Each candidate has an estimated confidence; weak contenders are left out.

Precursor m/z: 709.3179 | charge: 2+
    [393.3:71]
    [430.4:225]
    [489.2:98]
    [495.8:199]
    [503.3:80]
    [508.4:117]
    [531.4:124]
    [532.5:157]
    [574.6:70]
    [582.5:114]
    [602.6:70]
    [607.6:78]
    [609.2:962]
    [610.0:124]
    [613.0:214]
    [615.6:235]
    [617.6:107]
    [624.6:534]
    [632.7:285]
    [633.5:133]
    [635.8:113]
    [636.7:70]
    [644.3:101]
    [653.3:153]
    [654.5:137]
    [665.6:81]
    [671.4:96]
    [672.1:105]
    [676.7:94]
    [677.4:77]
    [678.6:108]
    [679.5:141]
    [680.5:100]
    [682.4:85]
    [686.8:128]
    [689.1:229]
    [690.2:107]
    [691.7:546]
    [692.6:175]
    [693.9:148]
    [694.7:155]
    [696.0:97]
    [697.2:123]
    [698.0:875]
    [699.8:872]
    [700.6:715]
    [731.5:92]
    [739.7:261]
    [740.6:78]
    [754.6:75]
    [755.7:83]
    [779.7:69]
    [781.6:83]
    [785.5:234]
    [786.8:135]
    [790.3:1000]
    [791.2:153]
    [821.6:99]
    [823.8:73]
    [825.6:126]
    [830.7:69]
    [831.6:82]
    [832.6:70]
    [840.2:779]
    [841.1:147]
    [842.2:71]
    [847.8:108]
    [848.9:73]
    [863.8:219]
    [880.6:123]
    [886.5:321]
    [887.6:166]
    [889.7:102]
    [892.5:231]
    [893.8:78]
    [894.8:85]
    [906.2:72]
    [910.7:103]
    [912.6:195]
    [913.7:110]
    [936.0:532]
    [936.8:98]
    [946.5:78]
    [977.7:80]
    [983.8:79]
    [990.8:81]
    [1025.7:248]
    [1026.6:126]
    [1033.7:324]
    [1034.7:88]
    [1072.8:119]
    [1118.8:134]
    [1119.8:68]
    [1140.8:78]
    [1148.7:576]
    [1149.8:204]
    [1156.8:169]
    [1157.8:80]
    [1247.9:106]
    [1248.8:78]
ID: GIVDFTNYDDMK
Confidence: very high
Close rivals: none found
Modified residues: none
Elemental formula: C62H92N14O22S
Theoretical neutral mass: 1416.6231 Da
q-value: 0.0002
Residues the ladder does not order: G1-I2, M11-K12
Fragment ions:
- 393.3: y3
- 508.4: y4
- 671.4: y5
- 785.5: y6
- 886.5: y7
- 1033.7: y8
- 1148.7: y9
- 1247.9: y10
- 624.6: y10^2
- 532.5: b5
- 633.5: b6
- 910.7: b8
- 1025.7: b9
- 1140.8: b10
- 615.6: b6-H2O or y10-H2O^2
- 887.6: y7+i
- 1026.6: b9+i
- 1034.7: y8+i
- 1149.8: y9+i
- 1248.8: y10+i

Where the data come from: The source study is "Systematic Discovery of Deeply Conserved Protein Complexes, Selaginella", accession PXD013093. Species of origin: Selaginella moellendorffii. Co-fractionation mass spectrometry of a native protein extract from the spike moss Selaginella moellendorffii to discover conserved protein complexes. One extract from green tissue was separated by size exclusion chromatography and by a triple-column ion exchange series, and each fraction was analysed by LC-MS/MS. Conditions of this sample: run type: fraction series; material: green tissue; extract: native protein extract, size exclusion chromatography; fraction: SEC fraction 04. The protease used was trypsin. Measurements were performed with Orbitrap Fusion Lumos as the instrument. Low-resolution MS/MS; allow 0.5 m/z on fragment masses.